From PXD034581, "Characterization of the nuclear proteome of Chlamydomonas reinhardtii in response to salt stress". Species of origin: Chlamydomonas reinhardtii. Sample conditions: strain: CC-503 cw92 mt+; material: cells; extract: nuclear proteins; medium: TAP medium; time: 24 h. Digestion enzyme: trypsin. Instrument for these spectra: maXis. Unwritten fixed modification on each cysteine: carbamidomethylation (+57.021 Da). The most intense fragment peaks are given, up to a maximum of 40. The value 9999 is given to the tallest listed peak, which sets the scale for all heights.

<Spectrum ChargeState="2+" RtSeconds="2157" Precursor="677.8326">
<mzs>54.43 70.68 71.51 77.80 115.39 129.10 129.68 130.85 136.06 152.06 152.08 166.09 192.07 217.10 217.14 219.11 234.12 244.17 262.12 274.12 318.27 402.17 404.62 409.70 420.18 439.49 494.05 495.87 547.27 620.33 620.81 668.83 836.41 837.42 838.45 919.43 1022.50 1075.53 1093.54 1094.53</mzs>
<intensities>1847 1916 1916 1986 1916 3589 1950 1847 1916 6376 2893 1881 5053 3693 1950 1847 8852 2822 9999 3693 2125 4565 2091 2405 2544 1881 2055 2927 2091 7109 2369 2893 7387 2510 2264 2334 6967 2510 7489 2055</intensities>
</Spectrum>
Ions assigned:
a2 234.12
b2 262.12
b4-H2O 402.17
y7-H2O²⁺ 409.70
y10²⁺ 547.27
y5 620.33
y11²⁺ 620.81
precursor-H2O²⁺ 668.83
y7 836.41
y9 1022.50
y10-H2O 1075.53
y10 1093.54
Matches:
#1 NFASVTDTKSER (confidence 0.90)
PTMs: none
Chemical formula: C56H91N17O22
Theoretical neutral mass: 1353.6525 Da
Share of listed intensity explained: 47%
From protein: Ribosome biogenesis regulatory protein (CHLRE_01g020950v5, A0A2K3E650)
Position in protein: 270-281
Measured neutral mass: 1353.651 Da